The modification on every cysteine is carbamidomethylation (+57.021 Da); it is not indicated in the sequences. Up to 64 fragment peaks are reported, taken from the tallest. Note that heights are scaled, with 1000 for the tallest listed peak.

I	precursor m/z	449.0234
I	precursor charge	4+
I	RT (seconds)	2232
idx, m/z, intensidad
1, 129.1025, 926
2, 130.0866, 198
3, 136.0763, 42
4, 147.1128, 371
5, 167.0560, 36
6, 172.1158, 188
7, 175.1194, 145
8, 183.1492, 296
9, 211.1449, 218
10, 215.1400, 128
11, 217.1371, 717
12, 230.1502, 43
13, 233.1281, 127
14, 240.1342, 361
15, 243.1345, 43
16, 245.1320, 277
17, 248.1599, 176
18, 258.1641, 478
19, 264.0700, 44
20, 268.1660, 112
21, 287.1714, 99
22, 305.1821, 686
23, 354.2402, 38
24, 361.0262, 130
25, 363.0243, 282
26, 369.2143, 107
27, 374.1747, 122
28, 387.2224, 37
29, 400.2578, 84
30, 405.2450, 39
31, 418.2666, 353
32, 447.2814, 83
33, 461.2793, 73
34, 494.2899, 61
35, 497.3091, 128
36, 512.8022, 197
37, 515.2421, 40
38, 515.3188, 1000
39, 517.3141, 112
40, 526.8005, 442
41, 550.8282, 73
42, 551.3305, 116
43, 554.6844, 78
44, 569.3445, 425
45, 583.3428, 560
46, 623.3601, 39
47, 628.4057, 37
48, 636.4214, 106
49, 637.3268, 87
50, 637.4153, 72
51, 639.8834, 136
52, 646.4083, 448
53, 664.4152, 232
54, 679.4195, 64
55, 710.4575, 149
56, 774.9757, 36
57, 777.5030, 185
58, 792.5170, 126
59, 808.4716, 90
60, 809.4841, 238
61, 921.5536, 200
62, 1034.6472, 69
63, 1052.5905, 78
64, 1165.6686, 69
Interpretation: MLEKPSRPLIIPLGTK
ID confidence: moderate, 70%
Competing matches: MLEKPSRPLLIPLGTK (very low, 30%)
I/L variants: identical fragment masses.
Measured neutral mass: 1792.064 Da
Ion assignments for the first candidate:
mz,ion
129.1025,y1-18
130.0866,y1-17
147.1128,y1
183.1492,int. PL-28
211.1449,int. PL
215.1400,int. LE-28
217.1371,a2
230.1502,y2-18
243.1345,int. LE
245.1320,b2
248.1599,y2
258.1641,y5(2+)
268.1660,int. PLG
287.1714,y3-18
305.1821,y3
369.2143,int. PLGT
374.1747,b3
400.2578,y4-18
418.2666,y4
497.3091,y5-18
515.3188,y5
526.8005,b9(2+)
551.3305,int. PSRPL
554.6844,y15(3+)
583.3428,b10(2+)
628.4057,y6
639.8834,b11(2+)
646.4083,y12(2+)
664.4152,int. PSRPLI
710.4575,y13(2+)
774.9757,y14(2+)
1052.5905,b9
1165.6686,b10

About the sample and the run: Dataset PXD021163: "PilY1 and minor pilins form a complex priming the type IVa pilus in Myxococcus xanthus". Taxonomy: Myxococcus xanthus DK 1622. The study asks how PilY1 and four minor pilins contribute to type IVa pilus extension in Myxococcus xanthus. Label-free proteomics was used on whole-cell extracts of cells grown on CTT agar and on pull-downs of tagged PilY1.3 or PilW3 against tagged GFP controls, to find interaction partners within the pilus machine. The sample: strain: DK1622 derivative. Peptides were generated by digestion with trypsin. Recorded on Q Exactive.